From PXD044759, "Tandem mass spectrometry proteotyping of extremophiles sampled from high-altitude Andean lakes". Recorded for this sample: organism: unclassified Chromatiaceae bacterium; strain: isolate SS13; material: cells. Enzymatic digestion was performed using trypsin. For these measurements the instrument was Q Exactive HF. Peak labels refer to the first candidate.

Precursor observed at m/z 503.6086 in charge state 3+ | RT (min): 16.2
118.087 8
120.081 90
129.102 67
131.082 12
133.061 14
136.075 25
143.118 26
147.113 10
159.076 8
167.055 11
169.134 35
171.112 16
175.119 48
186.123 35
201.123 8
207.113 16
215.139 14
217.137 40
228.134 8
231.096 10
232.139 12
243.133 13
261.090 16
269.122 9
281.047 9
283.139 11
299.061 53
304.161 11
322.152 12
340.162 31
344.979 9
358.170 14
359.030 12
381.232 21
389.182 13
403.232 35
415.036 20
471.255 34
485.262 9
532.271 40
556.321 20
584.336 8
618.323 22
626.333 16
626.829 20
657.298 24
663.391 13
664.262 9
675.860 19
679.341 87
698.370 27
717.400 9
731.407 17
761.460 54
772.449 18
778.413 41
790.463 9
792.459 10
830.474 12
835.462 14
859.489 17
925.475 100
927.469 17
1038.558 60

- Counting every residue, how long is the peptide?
  Number of residues: 13.

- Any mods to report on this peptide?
  No, there is none to report.

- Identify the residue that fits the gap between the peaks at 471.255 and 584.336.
  It works out to 113.081, which fits leucine or isoleucine (L/I) (residue mass 113.084).

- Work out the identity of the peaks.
  175.119 = y1; 304.161 = y2; 403.232 = y3; 532.271 = y4; 679.341 = y5; 778.413 = y6; 925.475 = y7; 1038.558 = y8; 698.370 = y12(2+); 171.112 = b2; 471.255 = b5; 584.336 = b6; 731.407 = b7; 830.474 = b8; 143.118 = a2; 186.123 = int(GK); 358.170 = int(GDGK); 120.081 = Imm-F

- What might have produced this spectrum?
  IGDGKIFVFEVER
Probability correct: 0.99
Lower-ranked matches: none

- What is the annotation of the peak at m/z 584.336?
  Identity of m/z 584.336: b6 - the first 6 residues (IGDGKI), charge 1+.